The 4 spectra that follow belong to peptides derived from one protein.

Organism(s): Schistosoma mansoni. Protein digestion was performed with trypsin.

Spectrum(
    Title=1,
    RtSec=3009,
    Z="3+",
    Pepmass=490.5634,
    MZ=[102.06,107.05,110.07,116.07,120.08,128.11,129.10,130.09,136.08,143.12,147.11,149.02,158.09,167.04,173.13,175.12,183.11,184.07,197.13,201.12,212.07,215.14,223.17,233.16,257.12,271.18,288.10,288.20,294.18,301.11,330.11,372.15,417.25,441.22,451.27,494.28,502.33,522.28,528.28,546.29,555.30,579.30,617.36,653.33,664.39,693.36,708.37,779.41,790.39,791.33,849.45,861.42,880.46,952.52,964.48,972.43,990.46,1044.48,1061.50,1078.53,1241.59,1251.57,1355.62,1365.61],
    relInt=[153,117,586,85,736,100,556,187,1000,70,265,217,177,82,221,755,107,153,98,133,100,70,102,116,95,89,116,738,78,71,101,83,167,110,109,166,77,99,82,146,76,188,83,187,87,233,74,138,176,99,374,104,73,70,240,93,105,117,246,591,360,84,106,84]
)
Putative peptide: NNYNDRFEEIR (confidence 0.99)
Fragment ions: y(1) 175.12, y(2) 288.20, y(3) 417.25, y(4) 546.29, y(5) 693.36, y(6) 849.45, y(7) 964.48, y(8) 1078.53, y(9) 1241.59, y(10) 1355.62, y(1)-NH3 158.09, y(2)-NH3 271.18, y(4)-H2O 528.28, y(8)-NH3 1061.50, b(2)-NH3 212.07, imm. E 102.06, imm. F 120.08, imm. Y 136.08

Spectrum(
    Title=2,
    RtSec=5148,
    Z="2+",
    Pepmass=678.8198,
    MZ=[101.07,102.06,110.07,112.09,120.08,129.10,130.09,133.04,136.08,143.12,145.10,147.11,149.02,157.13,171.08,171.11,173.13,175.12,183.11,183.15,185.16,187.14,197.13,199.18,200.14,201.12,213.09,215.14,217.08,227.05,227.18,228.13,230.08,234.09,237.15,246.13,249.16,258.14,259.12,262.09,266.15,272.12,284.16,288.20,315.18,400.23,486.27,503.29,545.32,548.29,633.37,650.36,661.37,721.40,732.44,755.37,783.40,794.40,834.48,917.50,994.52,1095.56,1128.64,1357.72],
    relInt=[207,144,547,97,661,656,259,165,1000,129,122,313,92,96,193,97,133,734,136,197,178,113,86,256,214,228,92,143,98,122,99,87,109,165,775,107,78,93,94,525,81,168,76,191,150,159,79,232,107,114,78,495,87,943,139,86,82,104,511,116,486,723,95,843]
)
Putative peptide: TC[+57.0215]TC[+57.0215]LAFTNIR (confidence 0.99)
Fragment ions: y(1) 175.12, y(2) 288.20, y(4) 503.29, y(5) 650.36, y(6) 721.40, y(7) 834.48, y(8) 994.52, y(9) 1095.56, y(9)++ 548.29, b(2) 262.09, y(4)-NH3 486.27, a(2) 234.09, imm. R-NH3 112.09, imm. F 120.08, imm. C(cam) 133.04

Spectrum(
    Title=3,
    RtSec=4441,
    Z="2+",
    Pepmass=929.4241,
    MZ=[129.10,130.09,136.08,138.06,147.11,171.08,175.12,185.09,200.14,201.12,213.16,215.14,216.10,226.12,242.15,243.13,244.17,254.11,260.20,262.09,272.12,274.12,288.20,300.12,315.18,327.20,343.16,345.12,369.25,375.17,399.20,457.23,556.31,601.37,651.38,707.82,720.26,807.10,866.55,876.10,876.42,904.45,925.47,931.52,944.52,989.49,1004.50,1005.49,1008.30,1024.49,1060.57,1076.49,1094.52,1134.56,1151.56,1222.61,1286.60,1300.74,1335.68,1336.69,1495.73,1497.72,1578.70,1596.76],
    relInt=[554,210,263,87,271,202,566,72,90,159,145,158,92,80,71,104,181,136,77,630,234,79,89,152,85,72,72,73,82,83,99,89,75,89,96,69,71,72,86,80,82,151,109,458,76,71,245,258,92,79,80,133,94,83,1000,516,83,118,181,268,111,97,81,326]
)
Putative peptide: TC[+57.0215]TC[+57.0215]LAFTNIREEDK (confidence 0.99)
Fragment ions: y(1) 147.11, y(8) 1004.50, y(9) 1151.56, y(10) 1222.61, y(11) 1335.68, y(12) 1495.73, y(13) 1596.76, b(2) 262.09, y(1)-H2O 129.10, y(1)-NH3 130.09, b(3)-H2O 345.12, b(13)-H2O 1578.70, TC[+57.0215]L internal 375.17

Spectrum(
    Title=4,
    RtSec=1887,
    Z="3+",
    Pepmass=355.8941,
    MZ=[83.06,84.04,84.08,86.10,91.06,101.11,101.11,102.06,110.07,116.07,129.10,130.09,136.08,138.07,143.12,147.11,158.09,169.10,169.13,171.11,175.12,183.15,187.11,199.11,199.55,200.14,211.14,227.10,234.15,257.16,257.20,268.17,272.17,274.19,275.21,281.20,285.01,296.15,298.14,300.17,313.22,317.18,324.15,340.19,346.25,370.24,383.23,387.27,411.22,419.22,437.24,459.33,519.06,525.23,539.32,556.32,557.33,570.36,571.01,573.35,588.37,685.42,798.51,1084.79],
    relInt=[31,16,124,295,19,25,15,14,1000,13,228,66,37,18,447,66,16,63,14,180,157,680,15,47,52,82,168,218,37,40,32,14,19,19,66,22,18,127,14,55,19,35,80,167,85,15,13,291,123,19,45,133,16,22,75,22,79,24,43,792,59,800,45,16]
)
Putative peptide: VAPLPEIAKK (confidence 0.99)
Fragment ions: y(1) 147.11, y(2) 275.21, y(3) 346.25, y(4) 459.33, y(5) 588.37, y(6) 685.42, y(7) 798.51, b(2) 171.11, b(3) 268.17, y(1)-H2O 129.10, y(1)-NH3 130.09, y(2)-H2O 257.20, y(5)-H2O 570.36, a(2) 143.12, IAK internal 313.22, LPE internal 340.19, PEIA internal 411.22, PLPE internal 437.24, PEIAK internal 539.32, imm. E-H2O 84.04, imm. K-NH3 84.08, imm. L/I 86.10, imm. K 101.11, imm. E 102.06

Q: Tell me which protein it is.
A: 60S ribosomal protein L7a (A0A3Q0KV34).

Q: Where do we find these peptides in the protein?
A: VAPLPEIAKK (35-44), TCTCLAFTNIR (223-233), TCTCLAFTNIREEDK (223-237), NNYNDRFEEIR (249-259).

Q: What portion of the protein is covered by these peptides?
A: That is 36 of 291 residues, so 12%.